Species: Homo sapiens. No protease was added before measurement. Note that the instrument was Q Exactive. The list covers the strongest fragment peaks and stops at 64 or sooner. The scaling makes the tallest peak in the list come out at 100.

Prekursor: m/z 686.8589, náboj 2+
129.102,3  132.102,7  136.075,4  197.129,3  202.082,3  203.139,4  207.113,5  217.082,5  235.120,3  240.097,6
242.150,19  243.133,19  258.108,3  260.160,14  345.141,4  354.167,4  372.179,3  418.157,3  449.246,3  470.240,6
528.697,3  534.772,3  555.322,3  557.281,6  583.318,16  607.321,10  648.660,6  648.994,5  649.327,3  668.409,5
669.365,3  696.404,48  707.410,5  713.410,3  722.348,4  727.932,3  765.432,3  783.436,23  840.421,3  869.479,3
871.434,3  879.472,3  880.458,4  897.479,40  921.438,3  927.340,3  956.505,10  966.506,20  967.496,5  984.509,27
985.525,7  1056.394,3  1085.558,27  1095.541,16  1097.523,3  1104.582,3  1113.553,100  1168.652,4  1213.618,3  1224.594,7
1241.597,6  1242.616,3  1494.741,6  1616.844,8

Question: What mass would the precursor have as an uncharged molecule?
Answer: 1371.703 Da [(m/z − 1.00728) × 2].

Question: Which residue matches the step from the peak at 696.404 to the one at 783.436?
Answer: For a gap of 87.032, the match is serine (S), with residue mass 87.032.

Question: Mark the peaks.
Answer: b10 1113.553; b6 696.404; b8 897.479; a10 1085.558; b9 984.509; b7 783.436; b9-H2O 966.506; y2-NH3 243.133; y2-H2O 242.150; b5 583.318; b10-H2O 1095.541; y2 260.160; y1 132.102; b11-NH3 1224.594; b10(2+) 557.281; int. EQ-H2O 240.097; b4 470.240; int. SE 217.082; a6 668.409; b8-NH3 880.458; int. SEQ 345.141; a5 555.322; a8 869.479; int. SN 202.082; b7-H2O 765.432; int. EQ 258.108; y3-NH3 372.179; b8-H2O 879.472; int. SNSE 418.157; b8(2+) 449.246

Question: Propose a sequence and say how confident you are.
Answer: SPRELLSNSEQL
Certainty: near certain